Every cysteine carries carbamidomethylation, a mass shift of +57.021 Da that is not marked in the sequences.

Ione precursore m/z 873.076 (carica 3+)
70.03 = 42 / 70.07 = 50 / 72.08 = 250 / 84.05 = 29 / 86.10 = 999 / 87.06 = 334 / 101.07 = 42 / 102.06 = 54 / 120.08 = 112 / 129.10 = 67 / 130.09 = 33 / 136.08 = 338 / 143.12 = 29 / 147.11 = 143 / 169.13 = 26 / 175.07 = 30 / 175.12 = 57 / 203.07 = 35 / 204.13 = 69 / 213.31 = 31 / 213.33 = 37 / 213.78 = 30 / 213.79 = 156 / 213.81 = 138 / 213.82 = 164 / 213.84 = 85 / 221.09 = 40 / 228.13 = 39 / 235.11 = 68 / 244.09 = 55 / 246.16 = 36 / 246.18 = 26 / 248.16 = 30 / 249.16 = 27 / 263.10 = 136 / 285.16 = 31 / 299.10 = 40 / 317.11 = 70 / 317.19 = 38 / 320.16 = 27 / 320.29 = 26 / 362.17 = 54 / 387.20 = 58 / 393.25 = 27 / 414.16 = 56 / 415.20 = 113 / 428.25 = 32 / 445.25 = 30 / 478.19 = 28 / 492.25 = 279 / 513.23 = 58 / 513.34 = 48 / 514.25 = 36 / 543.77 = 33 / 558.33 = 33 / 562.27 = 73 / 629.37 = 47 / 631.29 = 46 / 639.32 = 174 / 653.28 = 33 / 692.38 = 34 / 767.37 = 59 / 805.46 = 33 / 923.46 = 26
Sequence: DSNPVCFLENELLYGVQFPM[Oxidation]TK, 90%
Mods: oxidation on M20
Theoretical neutral mass: 2616.2240 Da
Intensity explained: 65%
Backbone bonds with an ion: 11 of 21
Protein's organism: Cryptococcus neoformans
Interpreted peaks:
70.03 = 42 (?) / 70.07 = 50 (Imm-P) / 72.08 = 250 (Imm-V) / 84.05 = 29 (Imm-E-H2O) / 86.10 = 999 (Imm-L/I) / 87.06 = 334 (Imm-N) / 101.07 = 42 (Imm-Q) / 102.06 = 54 (Imm-E) / 120.08 = 112 (Imm-F) / 129.10 = 67 (y1-H2O) / 130.09 = 33 (y1-NH3) / 136.08 = 338 (Imm-Y) / 143.12 = 29 (?) / 147.11 = 143 (y1) / 169.13 = 26 (?) / 175.07 = 30 (a2) / 175.12 = 57 (?) / 203.07 = 35 (b2) / 204.13 = 69 (?) / 213.31 = 31 (?) / 213.33 = 37 (?) / 213.78 = 30 (?) / 213.79 = 156 (?) / 213.81 = 138 (?) / 213.82 = 164 (?) / 213.84 = 85 (?) / 221.09 = 40 (int. YG) / 228.13 = 39 (int. VQ) / 235.11 = 68 (?) / 244.09 = 55 (int. EN) / 246.16 = 36 (?) / 246.18 = 26 (?) / 248.16 = 30 (y2) / 249.16 = 27 (?) / 263.10 = 136 (?) / 285.16 = 31 (int. GVQ) / 299.10 = 40 (b3-H2O) / 317.11 = 70 (b3) / 317.19 = 38 (?) / 320.16 = 27 (y5^2) / 320.29 = 26 (?) / 362.17 = 54 (?) / 387.20 = 58 (?) / 393.25 = 27 (?) / 414.16 = 56 (b4) / 415.20 = 113 (?) / 428.25 = 32 (y4-CH4SO) / 445.25 = 30 (?) / 478.19 = 28 (?) / 492.25 = 279 (y4) / 513.23 = 58 (b5) / 513.34 = 48 (?) / 514.25 = 36 (?) / 543.77 = 33 (y9^2) / 558.33 = 33 (?) / 562.27 = 73 (?) / 629.37 = 47 (?) / 631.29 = 46 (?) / 639.32 = 174 (y5) / 653.28 = 33 (?) / 692.38 = 34 (?) / 767.37 = 59 (y6) / 805.46 = 33 (?) / 923.46 = 26 (y8)

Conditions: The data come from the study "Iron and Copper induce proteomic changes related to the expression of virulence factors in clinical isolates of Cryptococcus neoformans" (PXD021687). The sample derives from Cryptococcus neoformans VNI. Sample details: strain: clinical isolate 2807 (VNI); material: cytoplasmic protein extract of yeast cells; medium: minimal medium. Proteins were cut into peptides with trypsin. Mass spectrometer: Q Exactive HF.